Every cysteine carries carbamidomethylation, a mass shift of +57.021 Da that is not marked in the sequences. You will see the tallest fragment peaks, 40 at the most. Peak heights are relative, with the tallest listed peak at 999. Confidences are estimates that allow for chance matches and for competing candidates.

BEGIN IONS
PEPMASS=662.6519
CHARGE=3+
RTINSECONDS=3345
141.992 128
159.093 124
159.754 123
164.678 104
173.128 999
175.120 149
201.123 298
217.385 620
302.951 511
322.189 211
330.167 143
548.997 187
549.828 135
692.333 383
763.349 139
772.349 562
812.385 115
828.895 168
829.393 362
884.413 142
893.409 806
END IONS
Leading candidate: TVEICPFSFDSRDKER
Assignment confidence: probable, 90%
PTMs: only the fixed ones
Formula: C85H132N24O29S
Precursor error: +1.3 ppm
Share of listed intensity explained: 65%
Backbone bonds with an ion: 5 of 15
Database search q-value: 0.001
Protein: Targeting protein for Xklp2 (TPX2, Q9ULW0)
Residues whose order the peaks leave open: T1-V2, P6-E15
Peak annotations: 173.128 = a(2); 175.120 = y(1); 201.123 = b(2); 330.167 = b(3); 692.333 = y(11)++; 763.349 = y(12)-H2O++; 772.349 = y(12)++; 828.895 = y(13)++; 829.393 = b(7)-H2O; 884.413 = y(14)-H2O++; 893.409 = y(14)++

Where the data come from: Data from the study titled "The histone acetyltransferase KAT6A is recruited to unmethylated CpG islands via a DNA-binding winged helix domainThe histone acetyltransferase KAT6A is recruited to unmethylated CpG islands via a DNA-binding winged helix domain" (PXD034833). Derived from Homo sapiens. Experimental condition: strain: HEK293; material: cells; extract: FLAG immunoprecipitation. Digestion: trypsin. Peptides were fragmented with HCD and the spectra were recorded on Q Exactive HF.